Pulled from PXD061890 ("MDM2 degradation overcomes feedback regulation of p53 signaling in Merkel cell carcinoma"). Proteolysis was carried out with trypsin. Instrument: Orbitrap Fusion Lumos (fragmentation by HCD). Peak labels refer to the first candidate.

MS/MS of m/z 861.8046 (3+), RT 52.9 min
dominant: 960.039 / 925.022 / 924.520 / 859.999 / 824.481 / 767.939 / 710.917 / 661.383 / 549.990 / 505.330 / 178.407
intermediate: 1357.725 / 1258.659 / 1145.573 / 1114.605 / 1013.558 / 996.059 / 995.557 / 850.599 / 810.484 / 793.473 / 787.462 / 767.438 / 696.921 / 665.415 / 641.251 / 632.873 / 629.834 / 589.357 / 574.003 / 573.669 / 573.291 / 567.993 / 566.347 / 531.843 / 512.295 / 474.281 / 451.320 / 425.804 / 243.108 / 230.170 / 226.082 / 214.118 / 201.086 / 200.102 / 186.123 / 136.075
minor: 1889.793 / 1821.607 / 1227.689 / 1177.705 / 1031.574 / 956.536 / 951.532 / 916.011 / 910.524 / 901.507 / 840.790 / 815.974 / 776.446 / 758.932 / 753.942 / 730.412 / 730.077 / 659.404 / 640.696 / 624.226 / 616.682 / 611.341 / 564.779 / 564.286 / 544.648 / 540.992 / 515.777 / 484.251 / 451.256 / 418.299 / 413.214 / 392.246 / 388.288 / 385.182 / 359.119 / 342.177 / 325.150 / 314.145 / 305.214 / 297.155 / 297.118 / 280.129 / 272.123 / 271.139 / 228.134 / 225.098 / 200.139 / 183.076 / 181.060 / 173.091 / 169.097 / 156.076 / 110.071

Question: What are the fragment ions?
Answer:
ion	m/z
Y immonium	136.075
int AE-CO	173.091
int AE-H2O	183.076
int VN-CO	186.123
int AQ	200.102
int NI-CO	200.139
int AE	201.086
int VN	214.118
int NI	228.134
int QN	243.108
int GVN	271.139
int AEA	272.123
intact tag	305.214
int AQN	314.145
int QNV	342.177
int AAQN	385.182
int AQNV	413.214
b1	418.299
b2^2	425.804
b4^2	531.843
b5^2	589.357
b6^2	632.873
b7^2	661.383
b8^2	710.917
b9-H2O^2	758.932
b9^2	767.939
b10-NH3^2	815.974
b10^2	824.481
b2	850.599
b11^2	859.999
b12-NH3^2	916.011
b12^2	924.520
b12^2 iso1	925.022
b13-NH3^2	951.532
b13^2	960.039
b14^2	995.557
b14^2 iso1	996.059
b5	1177.705

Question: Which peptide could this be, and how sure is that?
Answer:
- (tmtpro)-LK(tmtpro)PDDSGVNIAEAAAQNVY (confident)

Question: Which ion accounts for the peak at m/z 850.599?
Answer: m/z 850.599 is assigned as b2, that is, the first 2 residues (LK), charge 1+.

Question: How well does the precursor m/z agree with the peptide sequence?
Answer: From the calculated m/z, 861.8019, an error of +3.2 ppm follows.